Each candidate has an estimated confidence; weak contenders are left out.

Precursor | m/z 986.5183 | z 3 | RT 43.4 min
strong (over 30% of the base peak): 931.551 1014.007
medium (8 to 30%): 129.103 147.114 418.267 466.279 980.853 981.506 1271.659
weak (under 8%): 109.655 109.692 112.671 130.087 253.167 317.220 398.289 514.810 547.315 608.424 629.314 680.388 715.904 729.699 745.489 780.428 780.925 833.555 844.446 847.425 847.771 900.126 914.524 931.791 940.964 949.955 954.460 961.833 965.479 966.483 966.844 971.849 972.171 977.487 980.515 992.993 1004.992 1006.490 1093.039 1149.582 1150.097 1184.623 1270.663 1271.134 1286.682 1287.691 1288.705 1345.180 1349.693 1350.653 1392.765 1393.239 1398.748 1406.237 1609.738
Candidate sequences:
* LRKPIHADPPSFAEQSTSAEILETGIK, carrying a sodium ion in place of a proton (+21.982 Da) at an undetermined site (high)
From protein: ATP synthase subunit beta, mitochondrial (ATP2, P00830); Location: 146-172; Taxon: Saccharomyces cerevisiae
Peak annotations:
| m/z | ion |
|---|---|
| 147.114 | y1+ |
| 317.220 | y3+ |
| 418.267 | y4+ |
| 547.315 | y5+ |
| 1270.663 | y12+ |
| 965.479 | y18++ |
| 1014.007 | y19++ |
| 398.289 | b3+ |
| 608.424 | b5+ |
| 745.489 | b6+ |
| 931.551 | b8+ |
| 466.279 | b8++ |
| 514.810 | b9++ |
| 680.388 | b12++ |
| 715.904 | b13++ |
| 780.428 | b14++ |
| 844.446 | b15++ |
| 1093.039 | b20++ |
| 1149.582 | b21++ |
| 1349.693 | b25++ |
| 1406.237 | b26++ |
| 129.103 | y1-H2O+ |
| 130.087 | y1-NH3+ |
| 1004.992 | y19-H2O++ |
| 253.167 | b2-NH3+ |
| 914.524 | b8-NH3+ |
| 980.515 | prec-H2O+++ |
| 980.853 | prec-NH3+++ |
| 780.925 | b14++ isotope |
| 1271.659 | y12+ isotope |

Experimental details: The sample material stems from Saccharomyces cerevisiae. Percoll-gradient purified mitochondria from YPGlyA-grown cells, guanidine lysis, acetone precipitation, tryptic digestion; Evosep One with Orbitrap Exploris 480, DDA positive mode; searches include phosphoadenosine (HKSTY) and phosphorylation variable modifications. Sample conditions: material: mitochondria; genotype: fmp40 deletion; method: Orbitrap Exploris 480, DDA positive mode. Digested with trypsin. Tandem mass spectra were obtained by HCD.